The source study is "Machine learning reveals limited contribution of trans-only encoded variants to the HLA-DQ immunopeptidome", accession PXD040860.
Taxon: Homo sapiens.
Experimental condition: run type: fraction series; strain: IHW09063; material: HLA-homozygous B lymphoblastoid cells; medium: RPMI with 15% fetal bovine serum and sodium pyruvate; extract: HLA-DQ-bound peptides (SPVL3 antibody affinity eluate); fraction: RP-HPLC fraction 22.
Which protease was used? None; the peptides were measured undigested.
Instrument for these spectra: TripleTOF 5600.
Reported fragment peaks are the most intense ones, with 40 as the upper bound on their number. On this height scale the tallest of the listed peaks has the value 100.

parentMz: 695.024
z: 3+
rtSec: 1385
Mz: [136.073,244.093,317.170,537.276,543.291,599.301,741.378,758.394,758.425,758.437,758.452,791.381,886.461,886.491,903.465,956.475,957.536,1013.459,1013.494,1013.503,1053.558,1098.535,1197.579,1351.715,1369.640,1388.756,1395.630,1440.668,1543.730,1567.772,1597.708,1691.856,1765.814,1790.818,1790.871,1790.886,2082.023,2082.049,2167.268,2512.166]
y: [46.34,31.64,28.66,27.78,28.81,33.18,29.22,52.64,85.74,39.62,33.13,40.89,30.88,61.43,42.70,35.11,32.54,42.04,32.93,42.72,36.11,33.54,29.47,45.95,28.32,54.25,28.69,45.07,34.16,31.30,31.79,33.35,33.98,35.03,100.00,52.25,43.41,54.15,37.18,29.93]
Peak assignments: [(758.425, "y6"), (886.461, "y7 +Q"), (957.536, "y8 +A"), (1013.459, "b8"), (1197.579, "b10 +LA"), (599.301, "b10^2"), (1440.668, "b12 +QD"), (741.378, "y6-17"), (1053.558, "y9-17")]
First choice: VPKDEEWELAQDQLIRN [0.90]
Modified residues: none
Elemental formula: C91H143N25O31
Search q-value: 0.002
Protein match: Polypeptide N-acetylgalactosaminyltransferase 6 (GALNT6, Q8NCL4)
Protein positions: 575-591
Stretches of unproven order: V1-E8, Q13-N17